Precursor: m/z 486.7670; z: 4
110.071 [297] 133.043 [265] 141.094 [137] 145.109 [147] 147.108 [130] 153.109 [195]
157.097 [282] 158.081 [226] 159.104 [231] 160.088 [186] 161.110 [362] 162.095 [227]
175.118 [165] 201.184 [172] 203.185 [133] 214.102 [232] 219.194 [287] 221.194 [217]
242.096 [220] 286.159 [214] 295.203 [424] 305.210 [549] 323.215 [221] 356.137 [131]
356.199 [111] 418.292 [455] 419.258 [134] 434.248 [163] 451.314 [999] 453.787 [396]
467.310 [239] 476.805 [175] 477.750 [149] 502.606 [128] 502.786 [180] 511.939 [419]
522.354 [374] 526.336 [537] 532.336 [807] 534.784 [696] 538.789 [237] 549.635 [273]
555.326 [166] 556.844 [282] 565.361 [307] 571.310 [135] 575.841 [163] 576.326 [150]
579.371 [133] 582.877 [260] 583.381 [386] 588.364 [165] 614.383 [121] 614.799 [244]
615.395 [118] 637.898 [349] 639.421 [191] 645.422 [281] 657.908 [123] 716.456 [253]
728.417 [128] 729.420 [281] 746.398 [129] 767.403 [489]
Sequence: (itraq8)-INIAC(cam)PSTGM(ox)QK(itraq8)
Probability correct: 99%
Modified residues: an iTRAQ 8-plex tag on the N-terminus, carbamidomethylation on C5, oxidation on M10 and an iTRAQ 8-plex tag on K12; Calculated mass: 1943.0430 Da; Error: -2.1 ppm; Share of listed intensity explained: 30%; Bond coverage: 7 of 11; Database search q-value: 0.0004; Protein match: 40S ribosomal protein S6 (PHATR_18559, B5Y4X4); Species: Phaeodactylum tricornutum; Measured neutral mass: 1943.039 Da; Residues the ladder does not order: P6-M10
Assigned peaks: imm(C(cam)) = 133.043 | cleaved tag = 305.210 | b1 = 418.292 | y1 = 451.314 | y6-NH3^2 = 477.750 | y7-CH4SO^2 = 502.786 | b2 = 532.336 | y7^2 = 534.784 | y2 = 579.371 | y8^2 = 614.799 | b3 = 645.422 | b4 = 716.456

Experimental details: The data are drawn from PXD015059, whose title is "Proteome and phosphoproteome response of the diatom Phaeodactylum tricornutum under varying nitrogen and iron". Species: Phaeodactylum tricornutum. The sample: material: cells. Protease used: trypsin. Instrument | LTQ Orbitrap Velos.